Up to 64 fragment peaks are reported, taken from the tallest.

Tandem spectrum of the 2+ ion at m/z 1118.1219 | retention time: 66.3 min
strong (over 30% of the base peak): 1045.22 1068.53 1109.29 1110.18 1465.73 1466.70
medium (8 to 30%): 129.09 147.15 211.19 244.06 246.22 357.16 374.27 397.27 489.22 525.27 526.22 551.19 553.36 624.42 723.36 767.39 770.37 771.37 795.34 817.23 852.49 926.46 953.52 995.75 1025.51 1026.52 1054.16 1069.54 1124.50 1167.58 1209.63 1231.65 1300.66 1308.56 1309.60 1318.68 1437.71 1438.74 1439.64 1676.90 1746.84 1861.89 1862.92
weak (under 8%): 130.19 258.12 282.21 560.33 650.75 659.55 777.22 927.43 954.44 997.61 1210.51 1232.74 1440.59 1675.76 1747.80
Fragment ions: y1 +K at 147.15 | y2 +V at 246.22 | y3 +K at 374.27 | y4 +D at 489.22 | y5 +A at 560.33 | y7 +PL at 770.37 | y10 +YSF at 1167.58 | b5 at 553.36 | b6 +A at 624.42 | b7 +V at 723.36 | b8 +E at 852.49 | b9 +T at 953.52 | b10 +D at 1068.53 | b11 +Y at 1231.65 | b12 +S at 1318.68 | b13 +F at 1465.73 | b15 +PL at 1675.76 | b16 +A at 1746.84 | b17 +D at 1861.89 | b18++ +K at 995.75 | b19++ +V at 1045.22 | y3-NH3 at 357.16 | b12-H2O at 1300.66 | a5 at 525.27 | a13 at 1437.71 | a1 or y1-H2O at 129.09 | prec-H2O++ at 1109.29 | y7 isotope at 771.37 | b9 isotope at 954.44 | b10 isotope at 1069.54 | b11 isotope at 1232.74 | b13 isotope at 1466.70 | b15 isotope at 1676.90 | b16 isotope at 1747.80 | b17 isotope at 1862.92
Hits: {"RVLAIAVETDYSFPLADKVK": "confident"}
PTMs: none
Formula: C103H167N25O30
Calculated monoisotopic mass: 2234.2311 Da
Mass error: -0.8 ppm
Share of listed intensity explained: 66%
Bond coverage: 14 of 19
Measured neutral mass: 2234.229 Da

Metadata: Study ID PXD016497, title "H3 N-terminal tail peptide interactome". Species of origin: Xenopus laevis. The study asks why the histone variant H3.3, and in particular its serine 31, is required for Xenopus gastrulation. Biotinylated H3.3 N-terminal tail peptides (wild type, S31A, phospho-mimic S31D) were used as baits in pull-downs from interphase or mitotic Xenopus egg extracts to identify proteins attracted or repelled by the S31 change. Conditions of this sample: material: egg extract; extract: biotinylated H3.3 N-terminal tail peptide pull-down, streptavidin beads. Enzymatic digestion was performed using trypsin. Fragmentation by HCD; spectra measured on Orbitrap Fusion. Fragment masses are of low resolution, good to about 0.5 m/z.